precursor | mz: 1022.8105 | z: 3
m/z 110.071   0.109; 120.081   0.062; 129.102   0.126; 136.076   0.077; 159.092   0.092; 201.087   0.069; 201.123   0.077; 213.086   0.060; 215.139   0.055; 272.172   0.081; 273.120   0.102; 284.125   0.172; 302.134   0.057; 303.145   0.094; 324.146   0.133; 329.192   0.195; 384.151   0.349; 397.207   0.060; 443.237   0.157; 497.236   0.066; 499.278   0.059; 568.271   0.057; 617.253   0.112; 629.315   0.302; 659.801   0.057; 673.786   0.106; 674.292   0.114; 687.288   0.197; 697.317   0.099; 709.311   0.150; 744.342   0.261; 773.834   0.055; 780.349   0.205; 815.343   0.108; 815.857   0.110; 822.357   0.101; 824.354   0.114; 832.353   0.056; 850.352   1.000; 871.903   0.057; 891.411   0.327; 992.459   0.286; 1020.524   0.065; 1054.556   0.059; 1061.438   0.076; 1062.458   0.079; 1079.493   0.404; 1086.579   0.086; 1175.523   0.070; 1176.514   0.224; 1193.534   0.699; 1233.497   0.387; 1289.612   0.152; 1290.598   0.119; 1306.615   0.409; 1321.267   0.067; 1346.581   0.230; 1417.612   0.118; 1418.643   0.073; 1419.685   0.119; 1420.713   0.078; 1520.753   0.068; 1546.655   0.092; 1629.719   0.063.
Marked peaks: y2 +PR 272.172, y3 +G 329.192, y4 +N 443.237, y5 +W 629.315, y6 +D 744.342, y7 +F 891.411, y8 +T 992.459, y9 +S 1079.493, y10 +N 1193.534, y11 +L 1306.615, y13 +TL 1520.753, b2 +HW 324.146, b5 +TDF 687.288, b6 +Y 850.352, b8 +PN 1061.438, b10 +GD 1233.497, b10(2+) 617.253, b11 +I 1346.581, b12 +A 1417.612, b12(2+) 709.311, b13 +E 1546.655, b13(2+) 773.834, b14(2+) +T 824.354, y9-17 1062.458, y10-18 1175.523, y10-17 1176.514, a6 822.357, AE internal 201.087, TL internal 215.139, AET-18 internal 284.125, AET internal 302.134, PNGD internal 384.151, PNGDI internal 497.236, PNGDIA internal 568.271, imm(H) 110.071, imm(F) 120.081, imm(Y) 136.076, imm(W) 159.092
Sequences that fit:
* HWTDFYPNGDIAETLLNSTFDWNGPR (very high)
Molecular formula: C140H192N36O43
Theoretical neutral mass: 3065.3944 Da
Precursor error: +5.0 ppm
Share of listed intensity explained: 76%
Bonds covered: 19 of 25
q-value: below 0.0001
From protein: L-fucose isomerase (fucI, B2UN39)
Taxon: Akkermansia muciniphila
Neutral mass: 3065.410 Da
Stretches of unproven order: H1-W2, T3-F5, P7-N8, G9-D10, P25-R26

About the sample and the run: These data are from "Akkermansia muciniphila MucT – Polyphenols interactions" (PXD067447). The sample analysed here came from Akkermansia muciniphila ATCC BAA-835. Recorded for this sample: strain: MucT (ATCC BAA-835); material: cells; medium: basal medium; treatment: vehicle control; time: 21 h. Digest: trypsin. Instrument and fragmentation method: Orbitrap Exploris 480, HCD.